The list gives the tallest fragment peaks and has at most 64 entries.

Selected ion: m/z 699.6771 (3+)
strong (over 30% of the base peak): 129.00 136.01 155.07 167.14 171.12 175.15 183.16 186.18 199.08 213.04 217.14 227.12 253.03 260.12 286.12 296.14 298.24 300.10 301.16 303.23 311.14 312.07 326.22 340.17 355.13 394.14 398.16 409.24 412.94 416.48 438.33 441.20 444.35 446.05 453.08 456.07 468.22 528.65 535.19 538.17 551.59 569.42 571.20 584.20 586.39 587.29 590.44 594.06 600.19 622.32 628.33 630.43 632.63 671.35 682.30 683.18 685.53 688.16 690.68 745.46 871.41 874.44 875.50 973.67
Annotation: y1 +R at 175.15 | y2 +Q at 303.23 | y5 +TLL at 630.43 | y6 +D at 745.46 | y7 +E at 874.44 | b3 +S[Phospho]LL at 394.14 | b2-H3PO4 at 183.16 | a2 at 253.03
Best match: S[Phospho]LLLEFEPDVEDTLLQR (99%)
Mods: phosphorylation on S1 | Chemical formula: C90H146N21O34P | Bonds covered: 6 of 16 | Protein match: Ras-associating and dilute domain-containing protein (Radil, Q69Z89) | Position in protein: 432-448 | Order not fixed by the main ion series: S1-L3, L4-V10, T13-L15

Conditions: The material is from Mus musculus. The data come from Orbitrap Fusion Lumos. Low-resolution MS/MS; allow 0.5 m/z on fragment masses.